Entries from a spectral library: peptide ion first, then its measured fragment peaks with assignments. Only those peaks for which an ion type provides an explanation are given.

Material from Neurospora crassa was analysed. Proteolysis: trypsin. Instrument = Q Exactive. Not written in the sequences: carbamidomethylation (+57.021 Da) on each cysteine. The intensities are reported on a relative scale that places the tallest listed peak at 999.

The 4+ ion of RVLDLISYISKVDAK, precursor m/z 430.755
112.087,51 <immonium R-NH3>; 120.081,637 <b2-NH3^2+>; 129.103,541 <y1-H2O>; 130.087,83 <y1-NH3>
136.076,477 <immonium Y>; 147.113,198 <y1>; 200.141,54 <y2-H2O>; 201.124,262 <y2-NH3>
218.151,262 <y2>; 228.182,58 <a2>; 333.179,97 <y3>; 369.261,92 <b3>
380.732,68 <y7^2+>; 484.290,999 <b4>; 560.343,49 <y5>; 597.374,410 <b5>
647.375,266 <y6>; 760.460,162 <y7>
Match confidence: 0.99